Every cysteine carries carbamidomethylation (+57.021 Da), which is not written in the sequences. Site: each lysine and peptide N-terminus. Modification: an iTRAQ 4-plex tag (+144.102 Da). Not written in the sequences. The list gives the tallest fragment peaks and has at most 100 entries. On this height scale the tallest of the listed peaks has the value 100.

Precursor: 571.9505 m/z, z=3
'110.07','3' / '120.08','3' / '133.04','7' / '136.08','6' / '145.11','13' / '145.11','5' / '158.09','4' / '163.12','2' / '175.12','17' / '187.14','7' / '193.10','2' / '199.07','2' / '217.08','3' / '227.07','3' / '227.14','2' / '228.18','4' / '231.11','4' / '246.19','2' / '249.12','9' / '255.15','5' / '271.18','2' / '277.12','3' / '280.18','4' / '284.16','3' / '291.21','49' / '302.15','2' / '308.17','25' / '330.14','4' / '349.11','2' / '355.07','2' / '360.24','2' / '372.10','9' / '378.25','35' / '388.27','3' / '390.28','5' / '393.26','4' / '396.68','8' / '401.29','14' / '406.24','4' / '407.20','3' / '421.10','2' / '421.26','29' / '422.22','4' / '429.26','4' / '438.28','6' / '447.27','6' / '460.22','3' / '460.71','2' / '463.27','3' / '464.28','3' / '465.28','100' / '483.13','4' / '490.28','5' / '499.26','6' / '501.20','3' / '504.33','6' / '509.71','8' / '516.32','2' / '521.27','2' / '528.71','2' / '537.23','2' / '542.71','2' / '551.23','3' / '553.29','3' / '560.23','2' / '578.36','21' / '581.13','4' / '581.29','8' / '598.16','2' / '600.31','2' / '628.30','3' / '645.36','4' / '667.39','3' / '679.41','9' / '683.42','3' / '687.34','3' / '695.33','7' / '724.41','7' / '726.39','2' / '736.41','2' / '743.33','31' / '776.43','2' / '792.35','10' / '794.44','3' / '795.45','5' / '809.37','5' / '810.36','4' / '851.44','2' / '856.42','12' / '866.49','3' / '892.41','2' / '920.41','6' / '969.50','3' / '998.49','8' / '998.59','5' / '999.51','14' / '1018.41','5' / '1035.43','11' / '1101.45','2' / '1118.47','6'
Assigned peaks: C(cam) immonium (133.04), Y immonium (136.08), cleaved tag (145.11), internal DT-H2O (199.07), internal DT (217.08), a1 (280.18), y1 (291.21), b1 (308.17), y2-H2O (360.24), internal CD(-18.01)N (372.10), y2 (378.25), a2 (393.26), b2 (421.26), y3-H2O (447.27), y3 (465.28), a3 (553.29), y4 (578.36), b3 (581.29), y5 (679.41), y11-NH3²⁺ (695.33), y6-H2O (776.43), b5 (792.35), y6 (794.44), a6 (892.41), b6 (920.41), b7-NH3 (1018.41), b7 (1035.43), b8-H2O (1118.47)
Peptide call: YICD(-18.01)NQDTISSK
Chance of being right: 85%
Lower-ranked matches: other (15%)
Mods: dehydration on D4
Monoisotopic mass: 1712.8283 Da
Precursor error: +0.8 ppm
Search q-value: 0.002
Organism: Bos taurus

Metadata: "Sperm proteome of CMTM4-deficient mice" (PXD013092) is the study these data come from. The sample material stems from Mus musculus. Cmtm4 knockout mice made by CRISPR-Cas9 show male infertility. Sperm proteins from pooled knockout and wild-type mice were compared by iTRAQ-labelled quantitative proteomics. Conditions of this sample: material: sperm; itraq mix: Cmtm4 knockout and wild type. enzyme=trypsin. Acquisition instrument: Q Exactive.